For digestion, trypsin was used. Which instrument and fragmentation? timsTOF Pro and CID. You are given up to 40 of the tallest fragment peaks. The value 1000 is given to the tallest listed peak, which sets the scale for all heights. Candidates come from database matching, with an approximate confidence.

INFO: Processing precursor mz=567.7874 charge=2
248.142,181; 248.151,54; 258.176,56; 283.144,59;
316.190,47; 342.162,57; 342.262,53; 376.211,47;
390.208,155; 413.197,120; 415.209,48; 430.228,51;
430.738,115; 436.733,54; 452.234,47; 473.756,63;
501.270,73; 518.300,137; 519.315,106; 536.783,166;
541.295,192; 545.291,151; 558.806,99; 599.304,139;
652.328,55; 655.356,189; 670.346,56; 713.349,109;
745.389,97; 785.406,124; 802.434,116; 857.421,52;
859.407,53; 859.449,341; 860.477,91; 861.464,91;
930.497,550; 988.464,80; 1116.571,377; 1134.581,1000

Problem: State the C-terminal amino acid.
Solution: K (lysine).

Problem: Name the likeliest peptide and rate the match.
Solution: (+57.02)-FAGFHKENK (highly likely, 85%)

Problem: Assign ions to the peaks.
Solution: a2 (248.142); int GFH (342.162); y3 (390.208); int AGFH (413.197); y7 2+ (430.228); y4-NH3 (501.270); y4 (518.300); y5 (655.356); b6 (745.389); y6-NH3 (785.406); y6 (802.434); y7 (859.449); y8 (930.497); b8 (988.464); prec (1134.581)

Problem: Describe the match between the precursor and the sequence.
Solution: We calculate m/z 567.7882, so the error is -1.4 ppm.

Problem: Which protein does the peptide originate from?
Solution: Large ribosomal subunit protein uL18z (RPL5A, Q8LBI1), residues 179 to 187 (not unique: other genes encoding it, 5).

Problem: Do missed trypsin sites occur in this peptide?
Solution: 1 left uncut: after K6.

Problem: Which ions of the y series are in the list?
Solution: y3, y4, y5, y6, y7 and y8.